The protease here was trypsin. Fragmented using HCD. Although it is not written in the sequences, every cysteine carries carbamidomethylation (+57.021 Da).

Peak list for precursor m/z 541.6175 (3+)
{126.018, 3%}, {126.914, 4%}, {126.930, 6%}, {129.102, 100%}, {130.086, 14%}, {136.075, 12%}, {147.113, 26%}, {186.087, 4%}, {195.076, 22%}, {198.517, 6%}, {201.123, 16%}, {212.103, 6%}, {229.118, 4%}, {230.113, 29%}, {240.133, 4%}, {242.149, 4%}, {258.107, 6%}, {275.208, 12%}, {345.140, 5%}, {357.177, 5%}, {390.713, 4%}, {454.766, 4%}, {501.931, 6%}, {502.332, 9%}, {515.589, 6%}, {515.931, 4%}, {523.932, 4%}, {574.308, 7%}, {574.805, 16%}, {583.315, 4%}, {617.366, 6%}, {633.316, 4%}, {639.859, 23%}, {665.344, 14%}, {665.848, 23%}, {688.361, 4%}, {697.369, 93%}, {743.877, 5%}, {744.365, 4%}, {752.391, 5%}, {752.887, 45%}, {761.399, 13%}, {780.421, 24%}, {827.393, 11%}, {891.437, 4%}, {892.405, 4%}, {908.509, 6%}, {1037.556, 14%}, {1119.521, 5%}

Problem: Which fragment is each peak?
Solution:
- y1 +K, 147.113
- y2 +K, 275.208
- y4 +NL, 502.332
- y5 +D, 617.366
- y6 +Y, 780.421
- y6²⁺, 390.713
- y7 +K, 908.509
- y7²⁺, 454.766
- y8 +E, 1037.556
- y9²⁺ +Q, 583.315
- y10²⁺ +L, 639.859
- y11²⁺ +D, 697.369
- y12²⁺ +Q, 761.399
- b2 +TQ, 230.113
- b3 +D, 345.140
- y1-H2O, 129.102
- y1-NH3, 130.086
- y9-H2O²⁺, 574.308
- y9-NH3²⁺, 574.805
- y11-H2O²⁺, 688.361
- y12-H2O²⁺, 752.391
- y12-NH3²⁺, 752.887
- b2-H2O, 212.103
- internal DL-CO, 201.123
- internal DL, 229.118
- internal LQ, 242.149
- internal QE, 258.107
- internal QDL, 357.177
- immonium Y, 136.075

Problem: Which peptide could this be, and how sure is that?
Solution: TQDLQEKYDNLKK
Confidence in the match: very strong, 99%
Runners-up: none close

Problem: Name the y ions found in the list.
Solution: y1, y2, y4, y5, y6, y7, y8, y9, y10, y11 and y12.

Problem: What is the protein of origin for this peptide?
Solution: Spectrin beta chain, non-erythrocytic 1 (SPTBN1, A0A2B4S1X7), residues 281 to 293.

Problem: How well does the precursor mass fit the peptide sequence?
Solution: Calculated m/z: 541.6177; error: -0.3 ppm.